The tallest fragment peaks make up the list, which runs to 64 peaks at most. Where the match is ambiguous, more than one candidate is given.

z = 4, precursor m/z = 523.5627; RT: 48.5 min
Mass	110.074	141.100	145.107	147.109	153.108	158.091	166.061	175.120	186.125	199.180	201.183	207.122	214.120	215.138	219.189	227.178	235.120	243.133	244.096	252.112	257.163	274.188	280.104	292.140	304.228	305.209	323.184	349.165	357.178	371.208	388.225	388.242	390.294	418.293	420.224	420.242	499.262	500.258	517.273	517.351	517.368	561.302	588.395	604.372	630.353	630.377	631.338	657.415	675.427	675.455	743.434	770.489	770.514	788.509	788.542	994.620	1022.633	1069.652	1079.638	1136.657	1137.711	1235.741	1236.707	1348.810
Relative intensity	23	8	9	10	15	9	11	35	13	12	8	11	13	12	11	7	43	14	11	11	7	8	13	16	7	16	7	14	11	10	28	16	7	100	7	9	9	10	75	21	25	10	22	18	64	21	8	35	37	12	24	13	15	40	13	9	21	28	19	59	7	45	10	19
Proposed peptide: [iTRAQ8plex]-LVASLPHGGVLLLENVR
Confidence: 0.99
Mods: an iTRAQ 8-plex tag on the N-terminus
Mass error: -14.4 ppm
Cleavages seen: 15 of 16
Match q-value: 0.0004
Species: Arachis hypogaea
Stretches of unproven order: P6-H7
Peak annotations: 418.293 b1, 517.273 y4, 630.353 y5, 1136.657 b9, 1235.741 b10, 788.509 b5, 675.427 b4, 657.415 b4-H2O, 175.120 y1, 388.225 y3, 1069.652 y10, 517.368 b2, 743.434 y6, 110.074 imm. H, 588.395 b3, 1022.633 b7, 1348.810 b11, 1079.638 b8, 292.140 int. PHG, 305.209 tag ion, 770.514 b5-H2O, 243.133 int. LE, 215.138 int. LE-CO, 371.208 y3-NH3, 499.262 y4-H2O, 158.091 y1-NH3, 420.242 y7-NH3 2+, 994.620 y9-H2O, 274.188 y2, 390.294 a1, 257.163 y2-NH3

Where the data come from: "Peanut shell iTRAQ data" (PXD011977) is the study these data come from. Sampled organism(s): Arachis hypogaea. The sample: run type: fraction series; material: shell; extract: high-pH reversed-phase peptide fraction; itraq channels: mixed treatment conditions. Protease used: trypsin. The measurements were made on TripleTOF 5600.